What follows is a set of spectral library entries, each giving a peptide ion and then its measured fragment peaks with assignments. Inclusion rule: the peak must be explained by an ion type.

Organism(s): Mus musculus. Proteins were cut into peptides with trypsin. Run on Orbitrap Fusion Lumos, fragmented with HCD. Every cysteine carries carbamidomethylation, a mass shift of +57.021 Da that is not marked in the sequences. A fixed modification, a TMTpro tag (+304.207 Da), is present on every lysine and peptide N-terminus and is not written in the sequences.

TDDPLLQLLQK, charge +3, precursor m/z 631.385
101.071 155 imm. Q
242.150 280 int(LQ)
281.679 41 y2-NH3^2+
305.214 147 tag ion
355.235 48 int(LLQ)
451.320 646 y1
521.289 76 b2
561.367 88 y2-H2O
562.353 258 y2-NH3
579.379 547 y2
636.317 823 b3
692.464 429 y3
733.369 259 b4
805.547 186 y4
818.460 104 a5
846.453 999 b5
916.583 55 y5-NH3
931.544 42 a6
959.539 279 b6
1087.595 86 b7
1088.603 90 b7 isotope
Confidence: confident, 99%

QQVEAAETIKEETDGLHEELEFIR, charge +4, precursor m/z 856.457
110.071 481 imm. H
175.119 521 y1
305.215 453 tag ion
433.274 427 b1
435.273 270 y3
536.776 891 y8^2+
561.333 803 b2
621.827 256 y10^2+
660.401 313 b3
677.401 307 y5
789.442 611 b4
806.442 613 y6
851.951 468 precursor-H2O^4+
854.001 261 b10^2+
860.483 359 b5
873.124 232 b18^3+
931.522 331 b6
935.485 999 y7
1060.559 191 b7
1072.543 607 y8
1075.059 507 y15^2+
1119.583 477 b15^2+
1176.131 232 b16^2+
1182.129 318 y17^2+
1242.651 652 y10
1246.643 284 y18^2+
1357.675 205 y11
1458.731 224 y12
Confidence: confident, 99%

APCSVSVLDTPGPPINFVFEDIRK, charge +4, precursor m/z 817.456
155.081 159 int(PG)
159.113 98 int(SV-CO)
187.108 118 int(SV)
217.082 95 int(DT)
229.118 70 int(LD)
252.134 104 int(PGP)
256.129 184 int(TPG)
305.215 91 tag ion
330.166 105 int(LDT)
348.257 72 a1
360.757 345 y3^2+
376.252 640 b1
415.220 57 int(SVLD)
451.322 172 y1
462.273 84 int(PGPPI)
593.676 342 y12^3+
633.335 359 b3
702.358 216 b4-H2O
720.368 403 b4
720.505 365 y3
736.417 106 y9^2+
736.917 140 y9^2+ isotope
792.959 77 y10^2+
819.437 349 b5
835.537 64 y4
841.483 326 y11^2+
888.458 605 b6-H2O
890.011 735 y12^2+
906.468 278 b6
918.522 398 y13^2+
958.535 61 y14-NH3^2+
967.048 999 y14^2+
987.526 107 b7-H2O
1005.539 182 b7
1017.568 97 y15^2+
1066.082 74 y16-H2O^2+
1111.643 158 y6
1118.622 75 b8
1210.709 140 y7
1233.646 97 b9
1357.779 70 y8
1471.825 114 y9
1681.960 116 y11
Confidence: fairly confident, 90%

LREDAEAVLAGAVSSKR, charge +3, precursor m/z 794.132
175.119 330 y1
305.214 302 tag ion
390.303 93 a1
409.738 120 b4^2+
418.300 461 b1
504.809 121 y7^2+
545.297 212 b7^2+
594.832 441 b8^2+
596.869 108 y9^2+
651.374 432 b9^2+
681.923 124 y11^2+
686.893 348 b10^2+
715.401 292 b11^2+
750.922 207 b12^2+
781.964 243 y13^2+
788.129 472 precursor-H2O^3+
788.459 999 precursor-NH3^3+
818.468 429 b4
1008.615 304 y7
1018.544 107 b6
1079.648 275 y8
1192.731 172 y9
1301.739 108 b9
Confidence: confident, 99%

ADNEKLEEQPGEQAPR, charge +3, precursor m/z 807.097
175.119 172 y1
255.145 287 y2-NH3
272.172 238 y2
284.123 262 int(PGE)
305.214 400 tag ion
343.206 122 y3
376.251 284 b1
412.181 138 int(EQPG)
471.268 579 y4
483.220 142 int(PGEQA)
491.279 515 b2
583.838 263 b5^2+
640.378 219 b6^2+
734.361 248 b4
754.385 999 y7
769.420 236 b8^2+
801.420 141 precursor-NH3^3+
865.419 243 y8-NH3
882.443 629 y8
965.000 171 y14^2+
1011.488 296 y9
1140.529 336 y10
1253.618 299 y11
1254.620 377 y11 isotope
Confidence: confident, 99%